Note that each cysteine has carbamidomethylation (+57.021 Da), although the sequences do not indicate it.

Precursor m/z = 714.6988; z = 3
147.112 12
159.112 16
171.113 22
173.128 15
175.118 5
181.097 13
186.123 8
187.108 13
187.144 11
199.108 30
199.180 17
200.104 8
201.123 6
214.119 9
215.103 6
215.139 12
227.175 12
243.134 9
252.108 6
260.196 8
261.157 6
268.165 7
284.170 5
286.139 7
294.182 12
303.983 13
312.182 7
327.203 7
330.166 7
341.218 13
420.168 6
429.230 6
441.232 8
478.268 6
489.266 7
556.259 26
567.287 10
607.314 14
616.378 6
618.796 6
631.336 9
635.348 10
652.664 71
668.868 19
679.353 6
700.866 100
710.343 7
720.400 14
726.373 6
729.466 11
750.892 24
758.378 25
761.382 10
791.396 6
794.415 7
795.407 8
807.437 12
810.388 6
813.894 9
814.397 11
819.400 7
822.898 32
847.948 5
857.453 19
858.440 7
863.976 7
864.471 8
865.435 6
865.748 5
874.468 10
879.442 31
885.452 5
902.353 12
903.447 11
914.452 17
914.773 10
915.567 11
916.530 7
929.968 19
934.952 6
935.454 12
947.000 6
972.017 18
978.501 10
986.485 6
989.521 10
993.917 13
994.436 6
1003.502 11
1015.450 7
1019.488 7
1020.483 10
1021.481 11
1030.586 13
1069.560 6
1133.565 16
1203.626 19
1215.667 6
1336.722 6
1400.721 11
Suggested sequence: VSPTIEDPGIFEHIEAM[Oxidation]LK, 0.99
PTMs: oxidation on M17
Share of listed intensity explained: 43%
Backbone bonds with an ion: 13 of 18
Source protein: Acyl-CoA synthetase short-chain family member 3, mitochondrial (ACSS3, A7MB45)
Measured neutral mass: 2141.075 Da
Stretches of unproven order: V1-S2, P8-I10, F11-E12, A16-M17
Interpreted peaks: 147.112 y(1) | 260.196 y(2) | 478.268 y(4) | 607.314 y(5) | 720.400 y(6) | 857.453 y(7) | 429.230 y(7)++ | 1133.565 y(9) | 567.287 y(9)++ | 1400.721 y(12) | 700.866 y(12)++ | 758.378 y(13)++ | 822.898 y(14)++ | 879.442 y(15)++ | 929.968 y(16)++ | 978.501 y(17)++ | 652.664 y(17)+++ | 187.108 b(2) | 1069.560 y(9)-CH4SO | 1336.722 y(12)-CH4SO | 668.868 y(12)-CH4SO++ | 813.894 y(14)-H2O++ | 159.112 a(2) | 268.165 PGI internal | 286.139 SPT internal | 441.232 PTIE internal | 556.259 PTIED internal | 814.397 y(14)-H2O++ isotope
Apparently also in the isolation window: LLSLELQEELSR (2+), giving 175.118 y(1) | 227.175 b(2) | 761.382 y(6) | 874.468 y(7) | 1003.502 y(8) | 1203.626 y(10)

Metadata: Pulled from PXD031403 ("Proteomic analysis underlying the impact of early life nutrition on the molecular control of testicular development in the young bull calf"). The biological source of the sample is Bos taurus. Sample details: material: testes parenchyma. The protein sample was treated with trypsin for digestion. For these measurements the instrument was Q Exactive and fragmentation was done by HCD.